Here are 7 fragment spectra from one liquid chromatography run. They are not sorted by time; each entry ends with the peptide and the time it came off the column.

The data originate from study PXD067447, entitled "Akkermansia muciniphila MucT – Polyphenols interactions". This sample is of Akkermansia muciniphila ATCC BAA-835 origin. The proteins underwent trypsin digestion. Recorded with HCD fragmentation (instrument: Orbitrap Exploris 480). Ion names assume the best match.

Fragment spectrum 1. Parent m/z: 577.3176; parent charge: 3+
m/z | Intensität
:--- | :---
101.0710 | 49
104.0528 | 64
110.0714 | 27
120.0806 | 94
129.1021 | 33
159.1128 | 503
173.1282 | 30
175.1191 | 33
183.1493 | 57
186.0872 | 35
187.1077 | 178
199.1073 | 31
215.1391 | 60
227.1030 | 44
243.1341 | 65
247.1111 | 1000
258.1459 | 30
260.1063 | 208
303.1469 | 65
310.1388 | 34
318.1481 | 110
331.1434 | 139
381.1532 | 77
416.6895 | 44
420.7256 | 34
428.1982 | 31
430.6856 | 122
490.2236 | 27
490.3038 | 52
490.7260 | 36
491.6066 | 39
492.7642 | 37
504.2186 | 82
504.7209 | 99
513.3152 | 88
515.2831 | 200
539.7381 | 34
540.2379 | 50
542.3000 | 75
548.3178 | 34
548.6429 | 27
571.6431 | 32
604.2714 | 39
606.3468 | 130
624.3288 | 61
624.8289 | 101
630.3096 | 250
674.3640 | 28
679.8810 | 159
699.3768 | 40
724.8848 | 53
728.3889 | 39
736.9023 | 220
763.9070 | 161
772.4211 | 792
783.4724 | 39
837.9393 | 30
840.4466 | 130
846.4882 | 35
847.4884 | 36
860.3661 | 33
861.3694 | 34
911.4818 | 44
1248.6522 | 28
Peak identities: immonium F at 120.0806, a2 at 159.1128, y1 at 175.1191, b2 at 187.1077, b3 at 258.1459, y13(3+) at 491.6066, y9(2+) at 492.7642, y5 at 513.3152, y14(3+) at 515.2831, y10(2+) at 542.3000, p-NH3(3+) at 571.6431, y11(2+) at 606.3468, y12(2+) at 679.8810, y7 at 699.3768, y13-NH3(2+) at 728.3889, y13(2+) at 736.9023, y14-NH3(2+) at 763.9070, y14(2+) at 772.4211
Ranked matches: {"SVANFKVREGEPLGAR": "99%"}
tR = 18.5 min

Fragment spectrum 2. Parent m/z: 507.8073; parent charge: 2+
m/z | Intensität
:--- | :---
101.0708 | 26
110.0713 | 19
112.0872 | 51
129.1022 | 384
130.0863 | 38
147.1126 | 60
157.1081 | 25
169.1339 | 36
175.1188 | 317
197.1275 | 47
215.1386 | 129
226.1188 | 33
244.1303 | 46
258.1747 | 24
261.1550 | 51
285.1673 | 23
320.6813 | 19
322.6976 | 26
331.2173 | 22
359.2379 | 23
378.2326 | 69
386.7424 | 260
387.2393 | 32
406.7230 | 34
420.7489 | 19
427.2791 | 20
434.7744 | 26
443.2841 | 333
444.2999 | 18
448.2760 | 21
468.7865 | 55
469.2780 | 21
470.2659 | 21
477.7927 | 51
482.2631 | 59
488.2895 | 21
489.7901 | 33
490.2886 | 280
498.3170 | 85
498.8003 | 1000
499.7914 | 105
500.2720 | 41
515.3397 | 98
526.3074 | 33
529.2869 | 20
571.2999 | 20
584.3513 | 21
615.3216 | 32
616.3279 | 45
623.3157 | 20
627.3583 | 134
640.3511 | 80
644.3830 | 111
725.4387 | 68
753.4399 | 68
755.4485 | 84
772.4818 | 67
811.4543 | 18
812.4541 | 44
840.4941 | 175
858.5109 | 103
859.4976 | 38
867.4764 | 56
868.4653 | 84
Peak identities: immonium R-NH3 at 112.0872, y1-H2O at 157.1081, y1 at 175.1188, a2 at 215.1386, y4(2+) at 258.1747, y5(2+) at 322.6976, y2 at 331.2173, y6-NH3(2+) at 378.2326, y6(2+) at 386.7424, b7(2+) at 420.7489, y3-NH3 at 427.2791, y7-NH3(2+) at 434.7744, y7(2+) at 443.2841, y3 at 444.2999, b4-H2O at 482.2631, y4-NH3 at 498.3170, p-H2O(2+) at 498.8003, b4 at 500.2720, y4 at 515.3397, b5 at 571.2999, y5-NH3 at 627.3583, y5 at 644.3830, y6-NH3 at 755.4485, y6 at 772.4818, b7 at 840.4941
Ranked matches: {"ELKEAIRR": "99%"}
tR = 8.4 min

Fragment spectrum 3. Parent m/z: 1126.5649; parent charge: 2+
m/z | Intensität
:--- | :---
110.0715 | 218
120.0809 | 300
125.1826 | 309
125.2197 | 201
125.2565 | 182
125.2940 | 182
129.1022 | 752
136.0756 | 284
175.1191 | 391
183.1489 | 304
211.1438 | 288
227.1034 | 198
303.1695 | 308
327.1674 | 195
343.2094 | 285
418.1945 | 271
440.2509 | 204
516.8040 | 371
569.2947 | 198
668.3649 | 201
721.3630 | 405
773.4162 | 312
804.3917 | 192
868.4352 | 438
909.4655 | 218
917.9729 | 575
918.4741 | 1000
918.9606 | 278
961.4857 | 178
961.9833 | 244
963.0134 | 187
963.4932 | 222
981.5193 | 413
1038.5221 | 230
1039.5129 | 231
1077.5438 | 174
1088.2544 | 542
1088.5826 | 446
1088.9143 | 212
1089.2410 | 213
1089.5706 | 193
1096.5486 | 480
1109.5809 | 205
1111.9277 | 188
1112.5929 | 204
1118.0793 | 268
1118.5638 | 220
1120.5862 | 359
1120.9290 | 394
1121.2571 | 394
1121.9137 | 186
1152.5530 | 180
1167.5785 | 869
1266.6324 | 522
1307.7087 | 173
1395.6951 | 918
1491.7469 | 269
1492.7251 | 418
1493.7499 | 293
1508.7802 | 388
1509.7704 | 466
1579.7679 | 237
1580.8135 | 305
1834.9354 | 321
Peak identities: immonium F at 120.0809, immonium Y at 136.0756, y1 at 175.1191, int(PGTA) at 327.1674, y3 at 343.2094, b5 at 418.1945, int(PGTAI) at 440.2509, int(PGTAIE) at 569.2947, y6 at 721.3630, y7 at 868.4352, y17-NH3(2+) at 909.4655, y17(2+) at 917.9729, y17(2+) M+1 at 918.4741, y18(2+) at 961.4857, y18(2+) M+1 at 961.9833, y8-H2O at 963.4932, y8 at 981.5193, y9 at 1096.5486, y10 at 1167.5785, y11 at 1266.6324, y12 at 1395.6951, y13-NH3 at 1491.7469, y13 at 1508.7802, y17 at 1834.9354
Ranked matches: {"SSGVSPGTAIEVADLFYNTPAR": "99%"}
tR = 45.8 min

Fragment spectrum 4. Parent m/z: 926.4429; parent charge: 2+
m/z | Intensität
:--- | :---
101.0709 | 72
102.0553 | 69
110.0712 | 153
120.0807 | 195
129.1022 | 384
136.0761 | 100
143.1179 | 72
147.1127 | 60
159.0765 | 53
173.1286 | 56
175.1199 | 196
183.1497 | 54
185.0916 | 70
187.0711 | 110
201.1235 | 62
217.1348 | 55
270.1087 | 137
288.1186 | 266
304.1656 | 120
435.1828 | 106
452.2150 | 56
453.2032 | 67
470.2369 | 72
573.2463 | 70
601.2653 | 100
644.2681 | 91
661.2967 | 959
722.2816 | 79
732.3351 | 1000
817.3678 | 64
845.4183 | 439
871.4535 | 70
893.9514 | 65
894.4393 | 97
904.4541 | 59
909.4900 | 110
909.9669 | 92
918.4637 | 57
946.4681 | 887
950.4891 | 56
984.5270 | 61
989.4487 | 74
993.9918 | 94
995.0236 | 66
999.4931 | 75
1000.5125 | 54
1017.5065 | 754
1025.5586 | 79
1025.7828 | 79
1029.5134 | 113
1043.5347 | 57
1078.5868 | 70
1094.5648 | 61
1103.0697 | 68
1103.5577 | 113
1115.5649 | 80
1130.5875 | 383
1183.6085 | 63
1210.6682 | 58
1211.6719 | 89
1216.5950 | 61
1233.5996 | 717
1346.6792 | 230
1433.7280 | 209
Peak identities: immonium E at 102.0553, a2 at 159.0765, int(SL-CO) at 173.1286, y1 at 175.1199, b2 at 187.0711, int(SL) at 201.1235, b3-H2O at 270.1087, b3 at 288.1186, y2 at 304.1656, b6-H2O at 601.2653, y5-NH3 at 644.2681, y5 at 661.2967, b7 at 722.2816, y6 at 732.3351, b8-H2O at 817.3678, y7 at 845.4183, y8 at 946.4681, b10-H2O at 989.4487, y9-H2O at 999.4931, y9 at 1017.5065, y10 at 1130.5875, y11 at 1233.5996, y12 at 1346.6792, y13 at 1433.7280
Ranked matches: {"GETMSLCLATLAPMEER": "99%"}
tR = 42.1 min

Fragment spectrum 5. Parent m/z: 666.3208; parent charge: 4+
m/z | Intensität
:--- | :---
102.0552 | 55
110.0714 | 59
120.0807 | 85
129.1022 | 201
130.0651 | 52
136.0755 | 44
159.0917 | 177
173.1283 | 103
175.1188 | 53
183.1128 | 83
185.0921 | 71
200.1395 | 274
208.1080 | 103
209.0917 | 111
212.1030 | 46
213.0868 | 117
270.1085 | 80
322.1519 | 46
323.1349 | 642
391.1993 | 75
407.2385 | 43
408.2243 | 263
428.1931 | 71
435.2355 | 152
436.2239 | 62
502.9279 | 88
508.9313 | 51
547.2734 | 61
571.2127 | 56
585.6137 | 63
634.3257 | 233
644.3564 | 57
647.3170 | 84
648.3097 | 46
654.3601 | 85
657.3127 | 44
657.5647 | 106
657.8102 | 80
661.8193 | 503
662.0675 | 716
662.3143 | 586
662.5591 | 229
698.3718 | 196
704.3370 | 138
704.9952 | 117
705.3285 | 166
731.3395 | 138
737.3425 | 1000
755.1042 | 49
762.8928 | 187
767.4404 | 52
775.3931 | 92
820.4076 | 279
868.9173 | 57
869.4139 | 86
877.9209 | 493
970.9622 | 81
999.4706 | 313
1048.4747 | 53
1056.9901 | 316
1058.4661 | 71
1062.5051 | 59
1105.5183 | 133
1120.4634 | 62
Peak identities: immonium E at 102.0552, immonium F at 120.0807, immonium W at 159.0917, y1 at 175.1188, int(PD-CO) at 185.0921, b2-H2O at 208.1080, b2-NH3 at 209.0917, int(PN) at 212.1030, int(PD) at 213.0868, int(PDG) at 270.1085, b3-H2O at 322.1519, b3-NH3 at 323.1349, b4-H2O at 435.2355, b4-NH3 at 436.2239, y12(3+) at 508.9313, y13(3+) at 547.2734, int(PDGWD) at 571.2127, y14(3+) at 585.6137, b6-H2O at 647.3170, p-H2O(4+) at 661.8193, p-NH3(4+) at 662.0675, p-NH3(4+) M+1 at 662.3143, p-NH3(4+) M+2 at 662.5591, y11(2+) at 698.3718, b7-H2O at 704.3370, y17(3+) at 704.9952, b7-NH3 at 705.3285, y18(3+) at 737.3425, y12(2+) at 762.8928, y13(2+) at 820.4076, y14-H2O(2+) at 868.9173, y14-NH3(2+) at 869.4139, y14(2+) at 877.9209, y15(2+) at 970.9622, y16(2+) at 999.4706, y17-NH3(2+) at 1048.4747, y17(2+) at 1056.9901, y18(2+) at 1105.5183, b10-H2O at 1120.4634
Ranked matches: {"QPNIPDGWDDEKCIRNFMIQSR": "99%"}
tR = 36.2 min

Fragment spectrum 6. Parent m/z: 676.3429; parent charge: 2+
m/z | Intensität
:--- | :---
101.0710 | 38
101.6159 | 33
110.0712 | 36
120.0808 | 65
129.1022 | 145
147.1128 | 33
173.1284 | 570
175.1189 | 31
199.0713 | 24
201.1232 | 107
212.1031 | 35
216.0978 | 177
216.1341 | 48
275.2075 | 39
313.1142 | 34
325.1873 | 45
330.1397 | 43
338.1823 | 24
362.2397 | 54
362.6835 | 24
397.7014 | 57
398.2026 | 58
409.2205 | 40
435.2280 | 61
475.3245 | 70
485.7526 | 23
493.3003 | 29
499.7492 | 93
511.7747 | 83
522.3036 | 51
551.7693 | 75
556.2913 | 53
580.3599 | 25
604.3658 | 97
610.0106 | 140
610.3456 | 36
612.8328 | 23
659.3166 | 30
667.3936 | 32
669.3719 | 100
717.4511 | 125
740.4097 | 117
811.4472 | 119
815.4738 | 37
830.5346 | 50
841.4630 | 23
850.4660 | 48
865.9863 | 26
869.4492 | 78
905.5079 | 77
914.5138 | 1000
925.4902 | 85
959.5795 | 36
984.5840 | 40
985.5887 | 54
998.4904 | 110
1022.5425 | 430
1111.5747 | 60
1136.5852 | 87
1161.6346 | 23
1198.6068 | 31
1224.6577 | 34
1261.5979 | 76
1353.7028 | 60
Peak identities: immonium F at 120.0808, y1 at 175.1189, b2-NH3 at 199.0713, b2 at 216.0978, b3-NH3 at 313.1142, b3 at 330.1397, y2 at 338.1823, y3 at 409.2205, y9(2+) at 511.7747, y4 at 522.3036, y5 at 669.3719, y6 at 740.4097, y7 at 811.4472, y8 at 925.4902, y9 at 1022.5425, y10 at 1136.5852
Ranked matches: {"TNNPNAAFLAYR": "99%"}
Another precursor seems to contribute: TVPVRNLSSDELLELSKK (3+), giving y1 at 147.1128, b2 at 201.1232, y2 at 275.2075, y3 at 362.2397, y4 at 475.3245, y5 at 604.3658, b6 at 667.3936, y6 at 717.4511, y7 at 830.5346, y8 at 959.5795, y10 at 1161.6346, b11 at 1198.6068
tR = 27.3 min

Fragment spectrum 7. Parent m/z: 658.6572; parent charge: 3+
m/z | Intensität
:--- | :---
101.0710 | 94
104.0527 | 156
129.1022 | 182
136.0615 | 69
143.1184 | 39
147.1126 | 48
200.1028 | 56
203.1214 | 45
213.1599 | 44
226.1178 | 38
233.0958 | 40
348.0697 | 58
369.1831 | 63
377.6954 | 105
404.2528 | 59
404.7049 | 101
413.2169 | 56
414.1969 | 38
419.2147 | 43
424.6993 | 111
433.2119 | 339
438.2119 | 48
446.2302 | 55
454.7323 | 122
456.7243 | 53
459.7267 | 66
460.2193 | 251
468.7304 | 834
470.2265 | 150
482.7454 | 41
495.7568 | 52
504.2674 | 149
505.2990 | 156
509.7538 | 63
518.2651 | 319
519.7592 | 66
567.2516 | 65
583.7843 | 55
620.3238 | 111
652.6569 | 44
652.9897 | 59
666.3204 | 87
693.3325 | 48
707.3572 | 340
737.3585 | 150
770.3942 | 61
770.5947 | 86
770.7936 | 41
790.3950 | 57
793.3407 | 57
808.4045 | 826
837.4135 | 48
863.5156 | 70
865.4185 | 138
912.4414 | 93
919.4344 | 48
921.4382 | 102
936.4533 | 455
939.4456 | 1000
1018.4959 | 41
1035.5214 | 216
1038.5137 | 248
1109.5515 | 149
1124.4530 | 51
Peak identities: immonium Q at 101.0710, immonium M at 104.0527, y1-H2O at 129.1022, y1 at 147.1126, int(AQ) at 200.1028, b2-H2O at 226.1178, int(MT) at 233.0958, b7(2+) at 369.1831, y3 at 404.2528, y7(2+) at 404.7049, b8-NH3(2+) at 424.6993, b8(2+) at 433.2119, b4 at 438.2119, b9-H2O(2+) at 459.7267, b9-NH3(2+) at 460.2193, b9(2+) at 468.7304, y8(2+) at 470.2265, y4 at 505.2990, b10-NH3(2+) at 509.7538, b10(2+) at 518.2651, y9(2+) at 519.7592, b5 at 567.2516, b11(2+) at 583.7843, y5 at 620.3238, p-H2O(3+) at 652.6569, p-H2O(3+) M+1 at 652.9897, b6 at 666.3204, y6 at 707.3572, b7 at 737.3585, y7-H2O at 790.3950, y7 at 808.4045, y15(2+) at 837.4135, b8 at 865.4185, b9-NH3 at 919.4344, y8-H2O at 921.4382, b9 at 936.4533, y8 at 939.4456, b10-NH3 at 1018.4959, b10 at 1035.5214, y9 at 1038.5137, y10 at 1109.5515
Ranked matches: {"DKGHEVAQAVMTSDTKEK": "99%"}
tR = 13.6 min